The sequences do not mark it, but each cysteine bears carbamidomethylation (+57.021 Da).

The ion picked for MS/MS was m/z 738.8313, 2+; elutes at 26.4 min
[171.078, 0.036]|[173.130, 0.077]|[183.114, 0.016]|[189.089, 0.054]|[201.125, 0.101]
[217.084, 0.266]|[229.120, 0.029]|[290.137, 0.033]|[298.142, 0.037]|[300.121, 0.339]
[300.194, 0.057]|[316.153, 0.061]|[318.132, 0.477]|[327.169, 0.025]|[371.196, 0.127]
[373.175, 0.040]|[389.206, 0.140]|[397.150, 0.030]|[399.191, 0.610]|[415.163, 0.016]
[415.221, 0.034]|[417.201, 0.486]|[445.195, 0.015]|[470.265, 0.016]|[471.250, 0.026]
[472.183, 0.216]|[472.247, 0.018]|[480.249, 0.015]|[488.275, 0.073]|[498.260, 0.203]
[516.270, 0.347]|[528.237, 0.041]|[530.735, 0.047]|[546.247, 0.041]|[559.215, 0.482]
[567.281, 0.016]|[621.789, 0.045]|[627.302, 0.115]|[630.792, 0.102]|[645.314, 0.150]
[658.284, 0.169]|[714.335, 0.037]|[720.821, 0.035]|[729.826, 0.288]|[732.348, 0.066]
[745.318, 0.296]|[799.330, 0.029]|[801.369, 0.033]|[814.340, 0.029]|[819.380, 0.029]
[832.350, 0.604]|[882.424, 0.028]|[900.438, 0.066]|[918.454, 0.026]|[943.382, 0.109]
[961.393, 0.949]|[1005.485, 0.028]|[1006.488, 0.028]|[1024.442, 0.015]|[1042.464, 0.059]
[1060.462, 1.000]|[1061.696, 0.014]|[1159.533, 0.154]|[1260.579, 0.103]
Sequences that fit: {"TDTVVESSVSGDHSG": "99%"}
Molecular formula: C58H93N17O28
Calculated monoisotopic mass: 1475.6376 Da
Bonds covered: 10 of 14
Taxon: Homo sapiens
Measured neutral mass: 1475.648 Da
What each peak is: 1060.462 is y11; 961.393 is y10; 399.191 is b4-H2O; 832.350 is y9; 417.201 is b4; 559.215 is y6; 318.132 is b3; 516.270 is b5; 300.121 is b3-H2O; 745.318 is y8; 729.826 is p-H2O 2+; 217.084 is b2; 472.183 is y5; 498.260 is b5-H2O; 658.284 is y7; 1159.533 is y12; 645.314 is b6; 389.206 is a4; 627.302 is b6-H2O; 943.382 is y10-H2O; 1260.579 is y13; 630.792 is y13 2+; 201.125 is internal TV; 173.130 is internal TV-CO; 488.275 is a5; 900.438 is b9-H2O; 732.348 is b7; 316.153 is internal DTV; 300.194 is internal TVV; 189.089 is a2; 530.735 is y11 2+; 621.789 is y13-H2O 2+; 298.142 is internal DTV-H2O; 714.335 is b7-H2O; 415.221 is internal DTVV; 801.369 is b8-H2O; 290.137 is a3; 397.150 is y4-H2O; 814.340 is y9-H2O; 229.120 is internal VE; 819.380 is b8; 1006.488 is b10 isotope; 1005.485 is b10; 918.454 is b9; 415.163 is y4; 183.114 is internal TV-H2O

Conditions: The sample was taken from Homo sapiens. Fragmentation: HCD.